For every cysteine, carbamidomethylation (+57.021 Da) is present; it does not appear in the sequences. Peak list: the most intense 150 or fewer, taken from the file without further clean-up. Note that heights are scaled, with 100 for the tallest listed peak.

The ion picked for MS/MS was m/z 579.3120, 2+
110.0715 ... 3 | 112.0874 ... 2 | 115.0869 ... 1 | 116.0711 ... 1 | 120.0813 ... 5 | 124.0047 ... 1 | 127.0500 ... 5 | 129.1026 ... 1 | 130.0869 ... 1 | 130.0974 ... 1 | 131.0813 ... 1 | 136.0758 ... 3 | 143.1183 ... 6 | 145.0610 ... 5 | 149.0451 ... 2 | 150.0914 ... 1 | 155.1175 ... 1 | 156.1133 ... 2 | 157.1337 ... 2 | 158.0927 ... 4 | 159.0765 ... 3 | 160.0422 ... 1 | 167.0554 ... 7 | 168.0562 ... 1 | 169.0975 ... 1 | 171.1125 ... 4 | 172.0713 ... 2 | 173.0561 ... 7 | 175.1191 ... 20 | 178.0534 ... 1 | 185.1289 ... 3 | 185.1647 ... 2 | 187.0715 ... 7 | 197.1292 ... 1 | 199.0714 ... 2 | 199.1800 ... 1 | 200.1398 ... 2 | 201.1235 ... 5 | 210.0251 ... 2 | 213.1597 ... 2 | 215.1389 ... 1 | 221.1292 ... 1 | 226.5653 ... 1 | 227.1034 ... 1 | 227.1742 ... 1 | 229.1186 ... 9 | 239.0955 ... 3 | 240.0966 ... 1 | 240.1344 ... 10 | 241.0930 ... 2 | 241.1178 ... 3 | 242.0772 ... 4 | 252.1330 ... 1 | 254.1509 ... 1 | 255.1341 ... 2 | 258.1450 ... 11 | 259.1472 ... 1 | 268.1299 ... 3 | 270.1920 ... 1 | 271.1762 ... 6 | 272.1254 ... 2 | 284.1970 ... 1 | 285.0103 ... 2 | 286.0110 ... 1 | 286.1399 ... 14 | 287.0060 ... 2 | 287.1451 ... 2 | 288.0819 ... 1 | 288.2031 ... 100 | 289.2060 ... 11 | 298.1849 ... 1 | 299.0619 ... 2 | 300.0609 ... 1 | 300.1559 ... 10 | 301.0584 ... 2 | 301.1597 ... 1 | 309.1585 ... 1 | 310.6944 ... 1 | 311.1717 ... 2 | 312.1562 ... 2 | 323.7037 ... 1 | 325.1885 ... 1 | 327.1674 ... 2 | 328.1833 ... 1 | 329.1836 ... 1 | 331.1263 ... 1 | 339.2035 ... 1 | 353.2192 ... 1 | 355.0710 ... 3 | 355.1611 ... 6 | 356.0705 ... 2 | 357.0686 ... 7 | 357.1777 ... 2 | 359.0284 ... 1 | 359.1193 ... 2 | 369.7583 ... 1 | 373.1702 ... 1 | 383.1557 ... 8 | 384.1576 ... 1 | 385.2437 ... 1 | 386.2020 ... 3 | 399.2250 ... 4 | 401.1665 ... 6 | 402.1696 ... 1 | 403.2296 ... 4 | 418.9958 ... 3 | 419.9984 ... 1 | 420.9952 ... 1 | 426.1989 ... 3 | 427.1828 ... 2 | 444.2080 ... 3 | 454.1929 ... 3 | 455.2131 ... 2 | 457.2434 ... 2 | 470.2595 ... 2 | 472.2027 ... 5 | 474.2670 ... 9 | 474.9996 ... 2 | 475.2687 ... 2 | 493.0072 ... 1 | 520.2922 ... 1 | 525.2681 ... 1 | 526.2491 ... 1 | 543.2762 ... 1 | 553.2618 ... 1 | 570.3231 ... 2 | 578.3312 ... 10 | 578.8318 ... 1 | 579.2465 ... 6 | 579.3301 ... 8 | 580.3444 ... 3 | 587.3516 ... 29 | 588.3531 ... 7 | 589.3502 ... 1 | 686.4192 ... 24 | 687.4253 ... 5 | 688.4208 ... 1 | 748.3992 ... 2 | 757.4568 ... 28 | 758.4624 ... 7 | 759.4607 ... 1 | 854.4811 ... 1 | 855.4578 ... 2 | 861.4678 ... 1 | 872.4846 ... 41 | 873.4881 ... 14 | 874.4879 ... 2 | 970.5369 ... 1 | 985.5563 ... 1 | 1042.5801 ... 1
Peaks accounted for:
y1 +R: 175.1191
y2 +L: 288.2031
y3 +D: 403.2296
y4 +A: 474.2670
y5 +L: 587.3516
y6 +V: 686.4192
y7 +A: 757.4568
y8 +D: 872.4846
y10 +GI: 1042.5801
b2 +N(+0.98)G: 173.0561
b3 +I: 286.1399
b4 +D: 401.1665
b5 +A: 472.2027
y1-NH3: 158.0927
y2-H2O: 270.1920
y2-NH3: 271.1762
y3-NH3: 386.2020
y4-NH3: 457.2434
y5-NH3: 570.3231
y8-H2O: 854.4811
y8-NH3: 855.4578
b3-H2O: 268.1299
b4-H2O: 383.1557
b5-H2O: 454.1929
b6-H2O: 553.2618
a2: 145.0610
a3: 258.1450
a4: 373.1702
a5: 444.2080
internal GI-CO: 143.1183
internal LA-CO: 157.1337
internal DA-CO: 159.0765
internal GI: 171.1125
internal LA: 185.1289
internal VL-CO: 185.1647
internal DA: 187.0715
internal ID-CO: 201.1235
internal VL: 213.1597
internal ID: 229.1186
internal AVL: 284.1970
internal IDA: 300.1559
internal GIDA: 357.1777
internal IDAV: 399.2250
Imm-R-NH3: 112.0874
a3 13C: 259.1472
b3 13C: 287.1451
y2 13C: 289.2060
internal IDA 13C: 301.1597
b4-H2O 13C: 384.1576
b4 13C: 402.1696
y4 13C: 475.2687
y5 13C: 588.3531
y6 13C: 687.4253
y7 13C: 758.4624
y7 13C2: 759.4607
y8 13C: 873.4881
y8 13C2: 874.4879
Putative peptide: N(+0.98)GIDAVLADLR
Certainty: 0.50
Other possibilities: N(+0.98)GIDAVLADIR (0.50)
The I/L forms fit the peaks equally well.
Neutral mass: 1156.609 Da

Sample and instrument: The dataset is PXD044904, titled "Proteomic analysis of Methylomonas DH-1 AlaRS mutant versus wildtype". organism=Methylomonas sp. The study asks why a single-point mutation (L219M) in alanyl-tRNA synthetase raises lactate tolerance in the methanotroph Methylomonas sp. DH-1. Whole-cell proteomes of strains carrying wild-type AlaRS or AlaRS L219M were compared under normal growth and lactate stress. Digest: trypsin. Run on Q Exactive Plus, fragmented with HCD.